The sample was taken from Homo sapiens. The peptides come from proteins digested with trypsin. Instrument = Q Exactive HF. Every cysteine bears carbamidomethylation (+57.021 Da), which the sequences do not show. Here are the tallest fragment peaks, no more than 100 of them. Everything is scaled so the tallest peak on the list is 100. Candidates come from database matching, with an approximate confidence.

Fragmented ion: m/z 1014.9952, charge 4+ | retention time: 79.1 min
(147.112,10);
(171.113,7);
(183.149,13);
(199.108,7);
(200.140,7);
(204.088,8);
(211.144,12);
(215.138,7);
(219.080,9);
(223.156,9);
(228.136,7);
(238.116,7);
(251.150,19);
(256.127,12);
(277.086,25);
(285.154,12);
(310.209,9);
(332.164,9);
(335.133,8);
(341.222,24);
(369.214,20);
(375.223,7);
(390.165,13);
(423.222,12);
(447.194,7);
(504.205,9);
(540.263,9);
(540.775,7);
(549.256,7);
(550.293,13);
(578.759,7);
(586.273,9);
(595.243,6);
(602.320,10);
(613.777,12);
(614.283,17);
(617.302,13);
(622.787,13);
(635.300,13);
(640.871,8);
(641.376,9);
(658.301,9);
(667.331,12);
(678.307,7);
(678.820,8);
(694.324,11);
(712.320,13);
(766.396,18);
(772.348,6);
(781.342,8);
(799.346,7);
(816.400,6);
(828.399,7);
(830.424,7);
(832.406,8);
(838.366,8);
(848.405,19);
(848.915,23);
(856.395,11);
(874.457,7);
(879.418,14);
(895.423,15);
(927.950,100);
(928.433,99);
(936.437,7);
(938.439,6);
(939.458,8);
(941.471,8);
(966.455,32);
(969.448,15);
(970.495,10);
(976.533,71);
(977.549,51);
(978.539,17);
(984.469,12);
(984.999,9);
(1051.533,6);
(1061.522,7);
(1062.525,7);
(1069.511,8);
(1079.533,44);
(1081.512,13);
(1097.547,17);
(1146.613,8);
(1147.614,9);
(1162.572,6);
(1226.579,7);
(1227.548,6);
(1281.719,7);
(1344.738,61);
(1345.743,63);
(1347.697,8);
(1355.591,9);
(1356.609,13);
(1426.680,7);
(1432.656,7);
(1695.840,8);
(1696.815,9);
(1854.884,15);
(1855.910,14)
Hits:
1. SAHDTTVSGLQM(+15.99)ALDVYNGLLPPYASCHLTELYFEK: probable, 90%
Modifications: oxidation on M12
Precursor error: +5.7 ppm
Cleavages seen: 15 of 35
Protein match: Prostatic acid phosphatase (ACP3, P15309)
Observed mass: 4055.952 Da
Peptide ends: one end was not made by the enzyme
Peak identities: 147.112: y1, 285.154: int(NGL), 332.164: int(M(+15.99)AL), 335.133: int(YNG), 423.222: y3, 540.263: b11-H2O²⁺, 549.256: b11²⁺, 595.243: b6-H2O, 613.777: b12-H2O²⁺, 614.283: b12-H2O²⁺ isotope, 622.787: b12²⁺, 658.301: b13²⁺, 694.324: b7-H2O, 712.320: b7, 772.348: b15²⁺, 781.342: b8-H2O, 799.346: b8, 828.399: y6, 838.366: b9-H2O, 856.395: b9, 879.418: y14²⁺, 927.950: y15²⁺, 941.471: a10, 969.448: b10, 984.469: y16²⁺, 1079.533: b11-H2O, 1162.572: y9-NH3, 1227.548: b12-NH3, 1426.680: y11, 1854.884: y15